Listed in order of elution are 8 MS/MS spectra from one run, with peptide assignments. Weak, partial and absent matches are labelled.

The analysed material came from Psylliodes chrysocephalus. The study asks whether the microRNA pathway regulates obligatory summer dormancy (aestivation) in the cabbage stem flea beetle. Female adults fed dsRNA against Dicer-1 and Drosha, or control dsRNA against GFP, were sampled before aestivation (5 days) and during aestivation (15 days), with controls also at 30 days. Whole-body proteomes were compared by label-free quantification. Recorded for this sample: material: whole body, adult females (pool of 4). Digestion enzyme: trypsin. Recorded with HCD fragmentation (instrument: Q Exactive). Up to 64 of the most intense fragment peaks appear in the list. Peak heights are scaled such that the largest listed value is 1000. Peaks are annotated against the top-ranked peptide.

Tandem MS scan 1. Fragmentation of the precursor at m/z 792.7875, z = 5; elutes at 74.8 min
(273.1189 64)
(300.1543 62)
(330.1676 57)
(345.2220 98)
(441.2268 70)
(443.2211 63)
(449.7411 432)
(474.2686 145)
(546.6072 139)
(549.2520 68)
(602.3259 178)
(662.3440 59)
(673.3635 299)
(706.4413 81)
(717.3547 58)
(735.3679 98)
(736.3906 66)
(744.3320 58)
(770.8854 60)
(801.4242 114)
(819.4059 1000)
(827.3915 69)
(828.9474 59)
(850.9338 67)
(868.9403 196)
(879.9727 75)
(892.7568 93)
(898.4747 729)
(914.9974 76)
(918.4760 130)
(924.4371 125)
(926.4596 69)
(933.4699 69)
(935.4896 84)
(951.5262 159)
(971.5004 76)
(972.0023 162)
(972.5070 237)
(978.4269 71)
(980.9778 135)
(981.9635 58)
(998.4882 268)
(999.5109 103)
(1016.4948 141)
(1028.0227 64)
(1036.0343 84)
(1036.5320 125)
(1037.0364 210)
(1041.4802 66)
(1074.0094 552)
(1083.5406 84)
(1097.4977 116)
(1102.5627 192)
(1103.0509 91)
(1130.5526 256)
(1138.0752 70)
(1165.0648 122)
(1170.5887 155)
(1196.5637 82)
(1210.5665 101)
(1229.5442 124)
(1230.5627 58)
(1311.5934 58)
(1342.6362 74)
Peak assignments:
- 345.2220: y3
- 474.2686: y4
- 602.3259: y5
- 673.3635: y6
- 801.4242: y7
- 898.4747: y8
- 449.7411: y8++
- 1170.5887: y11
- 330.1676: b3
- 1097.4977: b9
- 549.2520: b9++
- 1196.5637: b10
- 1311.5934: b11
- 924.4371: b16++
- 980.9778: b17++
- 1016.4948: b18++
- 1074.0094: b19++
- 1130.5526: b20++
- 1210.5665: b21++
- 892.7568: b24+++
- 441.2268: y8-NH3++
- 662.3440: y13-NH3++
- 273.1189: internal GNT
- 300.1543: internal LAD
Candidate: SEILHLC[+57.0215]DEVDGLTHQLADLC[+57.0215]AQGLGNTPQAQEVAR with an M+1 precursor
Match confidence: 0.95
Close rivals: nothing close
Modifications: carbamidomethylation on C7 and carbamidomethylation on C21
Cleavages seen: 18 of 35
Species: Psylliodes chrysocephalus
Order not fixed by the main ion series: S1-I3, L4-E9, G12-Q16, A22-G24, G26-T28, V34-R36

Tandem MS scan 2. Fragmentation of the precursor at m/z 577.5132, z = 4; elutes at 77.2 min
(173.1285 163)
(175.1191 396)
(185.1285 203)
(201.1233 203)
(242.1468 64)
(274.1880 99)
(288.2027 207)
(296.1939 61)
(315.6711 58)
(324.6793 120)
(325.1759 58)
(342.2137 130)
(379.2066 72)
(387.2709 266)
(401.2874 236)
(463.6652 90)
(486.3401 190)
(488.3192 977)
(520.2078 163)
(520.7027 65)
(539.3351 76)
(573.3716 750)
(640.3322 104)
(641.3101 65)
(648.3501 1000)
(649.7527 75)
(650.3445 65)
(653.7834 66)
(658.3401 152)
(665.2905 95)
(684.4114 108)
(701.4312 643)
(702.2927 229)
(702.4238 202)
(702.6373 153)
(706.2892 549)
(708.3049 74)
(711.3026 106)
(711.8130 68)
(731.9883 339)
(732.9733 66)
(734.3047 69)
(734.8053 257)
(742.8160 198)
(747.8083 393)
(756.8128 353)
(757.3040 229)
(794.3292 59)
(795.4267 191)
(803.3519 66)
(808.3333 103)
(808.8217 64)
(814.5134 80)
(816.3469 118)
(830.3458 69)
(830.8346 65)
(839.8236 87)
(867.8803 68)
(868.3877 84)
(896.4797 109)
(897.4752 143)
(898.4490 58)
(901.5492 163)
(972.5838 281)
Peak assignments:
- 175.1191: y1
- 288.2027: y2
- 401.2874: y3
- 488.3192: y4
- 648.3501: y5
- 324.6793: y5++
- 795.4267: y6
- 896.4797: y7
- 653.7834: y11++
- 711.3026: y12++
- 867.8803: y15++
- 185.1285: b2
- 315.6711: y5-H2O++
- 702.2927: y12-H2O++
- 868.3877: y15++ isotope
Candidate: IAEC[+57.0215]VEAIDIGSDTFC[+57.0215]SLIR + a calcium ion in place of two protons (+37.947 Da) (site open)
Match confidence: 0.90
Close rivals: nothing close
Species: Psylliodes chrysocephalus

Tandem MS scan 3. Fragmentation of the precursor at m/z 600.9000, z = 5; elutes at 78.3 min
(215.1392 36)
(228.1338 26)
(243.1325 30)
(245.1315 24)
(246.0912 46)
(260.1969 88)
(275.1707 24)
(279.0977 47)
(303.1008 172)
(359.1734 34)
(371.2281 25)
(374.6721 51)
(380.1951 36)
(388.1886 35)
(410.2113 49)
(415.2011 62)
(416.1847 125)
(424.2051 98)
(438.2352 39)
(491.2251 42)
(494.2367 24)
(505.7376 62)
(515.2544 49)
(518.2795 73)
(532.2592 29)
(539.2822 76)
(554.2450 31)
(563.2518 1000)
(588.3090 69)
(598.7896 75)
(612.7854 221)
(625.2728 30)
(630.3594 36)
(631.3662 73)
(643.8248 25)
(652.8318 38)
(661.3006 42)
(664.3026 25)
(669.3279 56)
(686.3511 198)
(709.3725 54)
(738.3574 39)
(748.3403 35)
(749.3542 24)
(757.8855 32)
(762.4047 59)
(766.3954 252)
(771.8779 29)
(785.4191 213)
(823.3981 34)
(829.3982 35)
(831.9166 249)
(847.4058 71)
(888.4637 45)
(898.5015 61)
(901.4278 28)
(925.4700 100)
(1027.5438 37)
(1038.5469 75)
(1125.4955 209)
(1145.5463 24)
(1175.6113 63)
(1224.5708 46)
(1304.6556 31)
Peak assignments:
- 260.1969: y2
- 518.2795: y4
- 631.3662: y5
- 762.4047: y6
- 925.4700: y7
- 1038.5469: y8
- 1175.6113: y9
- 588.3090: y9++
- 1304.6556: y10
- 652.8318: y10++
- 709.3725: y11++
- 766.3954: y12++
- 831.9166: y13++
- 888.4637: y14++
- 532.2592: b5
- 661.3006: b6
- 748.3403: b7
- 374.6721: b7++
- 847.4058: b8
- 424.2051: b8++
- 505.7376: b9++
- 1125.4955: b10
- 563.2518: b10++
- 1224.5708: b11
- 612.7854: b11++
- 669.3279: b12++
- 371.2281: y3-H2O
- 643.8248: y10-H2O++
- 757.8855: y12-NH3++
- 829.3982: b8-H2O
- 415.2011: b8-H2O++
- 554.2450: b10-H2O++
- 215.1392: internal LE-CO
- 228.1338: internal NL
- 243.1325: internal LE
- 245.1315: internal LM
- 246.0912: internal MN
- 279.0977: internal YD
- 359.1734: internal LMN
- 380.1951: internal LHE
- 494.2367: internal NLEH
Candidate: SGHLHESVYDVLMNLEHLYMIEELK with an M+1 precursor
Match confidence: 0.99
Close rivals: nothing close
Modifications: none
Cleavages seen: 18 of 24
Species: Psylliodes chrysocephalus
Order not fixed by the main ion series: S1-H5, L24-K25

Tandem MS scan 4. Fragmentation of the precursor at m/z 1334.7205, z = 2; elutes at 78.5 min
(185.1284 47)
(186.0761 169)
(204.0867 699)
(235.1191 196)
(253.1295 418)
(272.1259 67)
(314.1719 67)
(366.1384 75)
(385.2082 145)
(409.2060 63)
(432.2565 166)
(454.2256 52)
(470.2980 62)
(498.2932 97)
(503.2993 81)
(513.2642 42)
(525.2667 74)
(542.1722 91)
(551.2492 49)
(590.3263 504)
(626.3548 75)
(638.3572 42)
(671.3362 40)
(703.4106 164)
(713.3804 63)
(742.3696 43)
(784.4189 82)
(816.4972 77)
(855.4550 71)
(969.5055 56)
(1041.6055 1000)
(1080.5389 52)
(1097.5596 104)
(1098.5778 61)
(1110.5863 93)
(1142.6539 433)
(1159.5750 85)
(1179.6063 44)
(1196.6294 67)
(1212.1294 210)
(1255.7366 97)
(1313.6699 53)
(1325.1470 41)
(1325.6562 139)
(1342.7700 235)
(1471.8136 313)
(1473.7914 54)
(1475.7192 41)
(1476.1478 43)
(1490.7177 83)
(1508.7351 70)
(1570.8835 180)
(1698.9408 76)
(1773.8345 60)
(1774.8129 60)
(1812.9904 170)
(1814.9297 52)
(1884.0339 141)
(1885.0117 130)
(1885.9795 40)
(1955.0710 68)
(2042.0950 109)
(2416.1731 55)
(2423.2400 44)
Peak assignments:
- 432.2565: y4
- 503.2993: y5
- 590.3263: y6
- 703.4106: y7
- 816.4972: y8
- 1041.6055: y10
- 1142.6539: y11
- 1255.7366: y12
- 1342.7700: y13
- 1471.8136: y14
- 1570.8835: y15
- 1698.9408: y16
- 1812.9904: y17
- 1884.0339: y18
- 1955.0710: y19
- 2042.0950: y20
- 185.1284: b2
- 314.1719: b3
- 385.2082: b4
- 498.2932: b5
- 626.3548: b6
- 713.3804: b7
- 784.4189: b8
- 855.4550: b9
- 969.5055: b10
- 1097.5596: b11
- 1196.6294: b12
- 1080.5389: b11-NH3
- 1179.6063: b12-NH3
- 470.2980: a5
- 272.1259: internal AEA
Candidate: LAEALQSAANQVESLTPQLISAGSIR with an M+1 precursor
Match confidence: 0.99
Close rivals: nothing close
Modifications: none
Cleavages seen: 20 of 25
Species: Psylliodes chrysocephalus
Order not fixed by the main ion series: L1-A2, P17-Q18, G23-R26

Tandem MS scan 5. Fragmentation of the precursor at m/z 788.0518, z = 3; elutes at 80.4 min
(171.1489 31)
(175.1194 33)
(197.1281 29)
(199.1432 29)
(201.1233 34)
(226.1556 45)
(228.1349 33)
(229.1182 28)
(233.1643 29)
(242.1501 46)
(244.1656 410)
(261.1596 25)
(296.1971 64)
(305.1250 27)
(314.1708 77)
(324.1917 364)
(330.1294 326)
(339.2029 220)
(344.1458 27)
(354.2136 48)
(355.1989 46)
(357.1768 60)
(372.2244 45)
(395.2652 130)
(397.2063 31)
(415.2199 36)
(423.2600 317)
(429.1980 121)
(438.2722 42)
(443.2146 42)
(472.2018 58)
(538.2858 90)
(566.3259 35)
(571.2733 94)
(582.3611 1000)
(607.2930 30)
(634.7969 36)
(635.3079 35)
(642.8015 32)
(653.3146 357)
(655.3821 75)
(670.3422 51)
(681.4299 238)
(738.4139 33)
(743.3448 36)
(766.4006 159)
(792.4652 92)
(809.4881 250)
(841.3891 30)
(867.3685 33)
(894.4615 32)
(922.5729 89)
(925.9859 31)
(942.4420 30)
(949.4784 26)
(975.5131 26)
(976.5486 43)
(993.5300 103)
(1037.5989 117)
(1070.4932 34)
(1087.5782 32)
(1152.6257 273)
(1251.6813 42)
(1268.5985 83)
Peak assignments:
- 175.1194: y1
- 607.2930: y5
- 841.3891: y7
- 942.4420: y8
- 1070.4932: y10
- 1268.5985: y12
- 634.7969: y12++
- 867.3685: b7
Candidate: LAMQEFM[+15.9949]ILPTGATSFTEAMR with an M+1 precursor
Match confidence: 0.20
Close rivals: LAM[+15.9949]QEFMILPTGATSFTEAMR with an M+1 precursor, probability 0.15; another sequence or form, probability 0.65
The doubt is over which residue is modified.

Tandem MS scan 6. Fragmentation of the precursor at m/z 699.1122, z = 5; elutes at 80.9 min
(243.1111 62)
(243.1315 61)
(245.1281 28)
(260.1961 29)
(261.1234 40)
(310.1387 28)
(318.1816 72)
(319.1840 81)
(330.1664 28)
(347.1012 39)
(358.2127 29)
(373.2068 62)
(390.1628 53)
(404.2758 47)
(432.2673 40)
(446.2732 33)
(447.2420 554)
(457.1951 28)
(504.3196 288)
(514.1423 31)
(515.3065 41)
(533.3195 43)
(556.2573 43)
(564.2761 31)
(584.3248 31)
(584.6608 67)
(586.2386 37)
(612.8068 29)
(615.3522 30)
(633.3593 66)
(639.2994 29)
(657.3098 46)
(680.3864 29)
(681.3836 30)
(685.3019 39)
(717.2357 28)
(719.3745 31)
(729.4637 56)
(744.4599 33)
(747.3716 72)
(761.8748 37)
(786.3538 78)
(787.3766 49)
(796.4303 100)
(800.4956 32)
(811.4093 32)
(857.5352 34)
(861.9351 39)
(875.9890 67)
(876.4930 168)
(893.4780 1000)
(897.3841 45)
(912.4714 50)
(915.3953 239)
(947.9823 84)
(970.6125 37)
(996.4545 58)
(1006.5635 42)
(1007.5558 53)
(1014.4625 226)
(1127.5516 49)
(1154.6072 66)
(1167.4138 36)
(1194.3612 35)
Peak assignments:
- 260.1961: y2
- 504.3196: y4
- 633.3593: y5
- 796.4303: y6
- 893.4780: y7
- 447.2420: y7++
- 1006.5635: y8
- 330.1664: b3
- 556.2573: b5
- 657.3098: b6
- 786.3538: b7
- 915.3953: b8
- 1014.4625: b9
- 1127.5516: b10
- 615.3522: y5-H2O
- 639.2994: b6-H2O
- 897.3841: b8-H2O
- 996.4545: b9-H2O
- 245.1281: internal PF
- 261.1234: internal PY
- 347.1012: internal ADC[+57.0215]
- 358.2127: internal PFL
- 457.1951: internal PETE
- 586.2386: internal PETEE
- 685.3019: internal PETEEV
- 747.3716: internal PYEPFL
Candidate: LTDPETEEVLADC[+57.0215]MGQEDDDGYIPYEPFLK with an M+2 precursor
Match confidence: 0.90
Close rivals: nothing close
Modifications: carbamidomethylation on C13
Cleavages seen: 13 of 29
Species: Psylliodes chrysocephalus
Order not fixed by the main ion series: L1-D3, P4-E5, A11-Y22, P27-F28, L29-K30

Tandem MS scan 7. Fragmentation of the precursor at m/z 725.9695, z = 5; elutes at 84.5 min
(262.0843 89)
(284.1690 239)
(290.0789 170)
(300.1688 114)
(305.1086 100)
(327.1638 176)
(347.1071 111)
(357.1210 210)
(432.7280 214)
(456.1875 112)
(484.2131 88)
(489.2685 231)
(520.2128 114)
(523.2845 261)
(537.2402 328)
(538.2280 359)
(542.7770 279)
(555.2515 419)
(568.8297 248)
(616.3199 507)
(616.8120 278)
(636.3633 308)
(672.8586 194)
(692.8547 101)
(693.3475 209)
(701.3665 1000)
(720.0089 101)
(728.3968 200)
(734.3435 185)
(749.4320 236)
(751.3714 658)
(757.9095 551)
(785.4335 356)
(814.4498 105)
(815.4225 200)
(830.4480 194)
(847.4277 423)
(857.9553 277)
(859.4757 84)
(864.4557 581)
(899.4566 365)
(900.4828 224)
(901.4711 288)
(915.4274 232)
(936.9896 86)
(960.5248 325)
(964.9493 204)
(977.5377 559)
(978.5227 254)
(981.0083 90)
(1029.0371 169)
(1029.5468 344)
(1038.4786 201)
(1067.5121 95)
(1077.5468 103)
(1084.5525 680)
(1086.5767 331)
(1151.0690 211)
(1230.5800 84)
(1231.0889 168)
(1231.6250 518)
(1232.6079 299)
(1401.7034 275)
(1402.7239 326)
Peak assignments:
- 284.1690: y2
- 728.3968: y6
- 785.4335: y7
- 899.4566: y8
- 1084.5525: y10
- 542.7770: y10++
- 1231.6250: y11
- 616.3199: y11++
- 672.8586: y12++
- 1401.7034: y13
- 701.3665: y13++
- 757.9095: y14++
- 814.4498: y15++
- 857.9553: y16++
- 901.4711: y17++
- 936.9896: y18++
- 1029.0371: y20++
- 1230.5800: y24++
- 484.2131: b5
- 555.2515: b6
- 751.3714: b8
- 864.4557: b9
- 977.5377: b10
- 1067.5121: y10-NH3
- 692.8547: y13-NH3++
- 1077.5468: y22-NH3++
- 537.2402: b6-H2O
- 538.2280: b6-NH3
- 734.3435: b8-NH3
- 847.4277: b9-NH3
- 960.5248: b10-NH3
- 262.0843: internal C[+57.0215]E-CO
- 290.0789: internal C[+57.0215]E
- 300.1688: internal LW
- 327.1638: internal PGTA
- 523.2845: internal PGTAPV
- 1029.5468: y20++ isotope
- 1231.0889: y24++ isotope
Candidate: NNPGTAPVILWC[+57.0215]EGGPSASSLLGLFGQNGPFSLHK with an M+3 precursor
Match confidence: 0.99
Close rivals: nothing close
Modifications: carbamidomethylation on C12
Cleavages seen: 20 of 34
Species: Psylliodes chrysocephalus
Order not fixed by the main ion series: N1-T5, P7-V8, C12-G15, P16-S17, G26-Q27, P30-L33, H34-K35

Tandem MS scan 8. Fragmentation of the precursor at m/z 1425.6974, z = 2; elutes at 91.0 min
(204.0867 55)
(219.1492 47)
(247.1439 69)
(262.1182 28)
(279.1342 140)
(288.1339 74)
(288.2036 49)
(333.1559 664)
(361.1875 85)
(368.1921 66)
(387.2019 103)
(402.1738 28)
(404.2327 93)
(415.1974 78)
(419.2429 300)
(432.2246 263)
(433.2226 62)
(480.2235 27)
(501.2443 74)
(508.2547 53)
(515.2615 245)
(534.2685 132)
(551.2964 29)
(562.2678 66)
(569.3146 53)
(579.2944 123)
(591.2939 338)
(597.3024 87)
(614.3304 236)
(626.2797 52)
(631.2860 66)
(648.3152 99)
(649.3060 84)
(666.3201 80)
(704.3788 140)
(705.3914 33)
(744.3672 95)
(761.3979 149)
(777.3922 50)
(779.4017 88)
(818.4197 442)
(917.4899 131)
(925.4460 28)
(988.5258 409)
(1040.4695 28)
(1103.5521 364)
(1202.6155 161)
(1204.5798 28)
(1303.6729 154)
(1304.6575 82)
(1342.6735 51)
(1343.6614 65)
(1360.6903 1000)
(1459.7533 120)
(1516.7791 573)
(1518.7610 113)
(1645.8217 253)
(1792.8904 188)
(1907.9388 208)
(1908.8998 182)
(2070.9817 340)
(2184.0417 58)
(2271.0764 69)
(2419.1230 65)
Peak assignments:
- 288.2036: y2
- 419.2429: y3
- 534.2685: y4
- 591.2939: y5
- 704.3788: y6
- 818.4197: y7
- 917.4899: y8
- 988.5258: y9
- 1103.5521: y10
- 1202.6155: y11
- 1303.6729: y12
- 1360.6903: y13
- 1459.7533: y14
- 1516.7791: y15
- 1645.8217: y16
- 1792.8904: y17
- 1907.9388: y18
- 2070.9817: y19
- 2184.0417: y20
- 2271.0764: y21
- 333.1559: b3
- 432.2246: b4
- 579.2944: b5
- 666.3201: b6
- 779.4017: b7
- 1204.5798: b10
- 1342.6735: y13-H2O
- 1343.6614: y13-NH3
- 415.1974: b4-NH3
- 562.2678: b5-NH3
- 648.3152: b6-H2O
- 649.3060: b6-NH3
- 761.3979: b7-H2O
- 925.4460: b8-NH3
- 1040.4695: b9-NH3
- 404.2327: a4
- 551.2964: a5
- 219.1492: internal FV-CO
- 247.1439: internal FV
- 262.1182: internal NF
- 361.1875: internal NFV
- 508.2547: internal NFVF
Candidate: ANFVFSIYDFEGVGTVDAVNLGDMLR with an M+1 precursor
Match confidence: 0.99
Close rivals: nothing close
Modifications: none
Cleavages seen: 22 of 25
Species: Psylliodes chrysocephalus
Order not fixed by the main ion series: A1-F3, L25-R26